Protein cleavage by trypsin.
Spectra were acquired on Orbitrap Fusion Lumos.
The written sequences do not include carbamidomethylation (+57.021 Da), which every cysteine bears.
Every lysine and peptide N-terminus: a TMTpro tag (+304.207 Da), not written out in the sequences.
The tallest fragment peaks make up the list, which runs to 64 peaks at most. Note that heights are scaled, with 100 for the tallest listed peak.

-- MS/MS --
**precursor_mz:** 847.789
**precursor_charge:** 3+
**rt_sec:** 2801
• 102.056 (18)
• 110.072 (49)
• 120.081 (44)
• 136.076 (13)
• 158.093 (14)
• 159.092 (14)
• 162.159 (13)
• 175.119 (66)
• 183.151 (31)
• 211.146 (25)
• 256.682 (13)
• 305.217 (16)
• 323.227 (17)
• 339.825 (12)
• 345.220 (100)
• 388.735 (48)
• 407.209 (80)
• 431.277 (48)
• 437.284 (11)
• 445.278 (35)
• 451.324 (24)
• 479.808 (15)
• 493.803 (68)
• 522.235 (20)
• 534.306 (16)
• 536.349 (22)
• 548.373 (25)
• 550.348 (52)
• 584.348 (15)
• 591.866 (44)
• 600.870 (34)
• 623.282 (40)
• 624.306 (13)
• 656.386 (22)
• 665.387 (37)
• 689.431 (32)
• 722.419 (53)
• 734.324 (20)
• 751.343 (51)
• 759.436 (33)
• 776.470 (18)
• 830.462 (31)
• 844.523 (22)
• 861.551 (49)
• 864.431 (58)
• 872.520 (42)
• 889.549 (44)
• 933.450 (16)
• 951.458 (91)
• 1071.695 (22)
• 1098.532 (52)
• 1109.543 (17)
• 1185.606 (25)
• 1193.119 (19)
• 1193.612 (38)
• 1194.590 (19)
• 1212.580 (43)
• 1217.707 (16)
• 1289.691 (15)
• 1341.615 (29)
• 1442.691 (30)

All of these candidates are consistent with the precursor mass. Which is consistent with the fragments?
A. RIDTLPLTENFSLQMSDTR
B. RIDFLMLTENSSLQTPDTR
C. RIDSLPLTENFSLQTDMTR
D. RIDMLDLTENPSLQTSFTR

C.

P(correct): 0.99
Explained peaks:
ion	m/z
immonium E	102.06
immonium F	120.08
y1-NH3	158.09
y1	175.12
int LP-CO	183.15
int LP	211.15
cleaved tag	305.22
b3(2+)	345.22
b4(2+)	388.74
y3	407.21
b5(2+)	445.28
b6(2+)	493.80
y4	522.24
b7(2+)	550.35
b8-H2O(2+)	591.87
b8(2+)	600.87
y5	623.28
b9-H2O(2+)	656.39
b9(2+)	665.39
b3	689.43
b10(2+)	722.42
y6-NH3	734.32
y6	751.34
b4-NH3	759.44
b4	776.47
b12-H2O(2+)	830.46
a5	861.55
y7	864.43
b5-NH3	872.52
b5	889.55
y8-H2O	933.45
y8	951.46
y9	1098.53
y10	1212.58
y11	1341.62